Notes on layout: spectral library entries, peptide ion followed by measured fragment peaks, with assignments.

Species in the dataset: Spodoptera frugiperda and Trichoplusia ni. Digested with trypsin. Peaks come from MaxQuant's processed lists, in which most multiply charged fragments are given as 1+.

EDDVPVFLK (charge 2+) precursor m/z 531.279
129.102:0.02 "y1-18"
130.086:0.02 "y1-17"
147.113:0.05 "y1"
159.092:0.01
169.134:0.04 "int(VP-28)"
181.061:0.03
187.108:0.05
197.129:0.08 "int(VP)"
199.072:0.05
217.082:0.03 "a2"
227.066:0.08 "b2-18"
233.165:0.01
245.077:0.02 "b2"
260.197:0.05 "y2"
314.098:0.02
324.082:0.02
342.093:0.18 "b3-18"
344.197:0.20 "int(PVF)"
360.104:0.08 "b3"
377.146:0.03
395.157:0.06
407.265:0.17 "y3"
413.167:0.14
429.287:0.05
430.721:0.01
431.173:0.02
441.161:0.02 "b4-18"
457.281:0.08 "int(PVFL)"
471.294:0.01
475.292:0.01
506.334:0.04 "y4"
585.374:0.02
603.387:1.00 "y5"
691.378:0.02
702.456:0.06 "y6"
817.484:0.11 "y7"
877.456:0.02
932.509:0.05 "y8"
Est. probability: 99%